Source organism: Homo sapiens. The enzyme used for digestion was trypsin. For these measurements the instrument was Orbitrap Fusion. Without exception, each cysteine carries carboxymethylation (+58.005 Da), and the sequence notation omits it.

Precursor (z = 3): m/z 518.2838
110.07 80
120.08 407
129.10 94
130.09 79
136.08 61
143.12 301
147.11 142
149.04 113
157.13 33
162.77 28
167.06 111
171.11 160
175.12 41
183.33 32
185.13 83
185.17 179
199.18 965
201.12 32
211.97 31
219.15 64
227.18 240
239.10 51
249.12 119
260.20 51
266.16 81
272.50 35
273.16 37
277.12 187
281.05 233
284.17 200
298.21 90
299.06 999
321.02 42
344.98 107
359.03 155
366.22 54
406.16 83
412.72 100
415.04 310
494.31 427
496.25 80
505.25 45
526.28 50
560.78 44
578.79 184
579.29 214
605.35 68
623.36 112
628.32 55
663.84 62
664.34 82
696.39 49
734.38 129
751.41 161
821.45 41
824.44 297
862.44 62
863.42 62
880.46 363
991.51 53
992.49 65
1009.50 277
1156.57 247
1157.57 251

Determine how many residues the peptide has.
A total of 13 residues.

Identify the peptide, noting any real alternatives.
1. LIAVFEEQEPLHK 99%

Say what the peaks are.
110.07 → imm(H)
120.08 → imm(F)
129.10 → y(1)-H2O
130.09 → y(1)-NH3
143.12 → AV-CO internal
147.11 → y(1)
157.13 → IA-CO internal
171.11 → AV internal
185.13 → IA internal
199.18 → a(2)
227.18 → b(2)
249.12 → FE-CO internal
266.16 → y(2)-H2O
277.12 → FE internal
284.17 → y(2)
298.21 → b(3)
406.16 → FEE internal
494.31 → y(4)
496.25 → y(8)-H2O^2+
505.25 → y(8)^2+
578.79 → y(9)^2+
579.29 → y(9)^2+ 13C
605.35 → y(5)-H2O
623.36 → y(5)
628.32 → y(10)^2+
663.84 → y(11)^2+
664.34 → y(11)^2+ 13C
734.38 → y(6)-NH3
751.41 → y(6)
862.44 → y(7)-H2O
863.42 → y(7)-NH3
880.46 → y(7)
1009.50 → y(8)

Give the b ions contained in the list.
b2 and b3.

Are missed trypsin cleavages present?
None.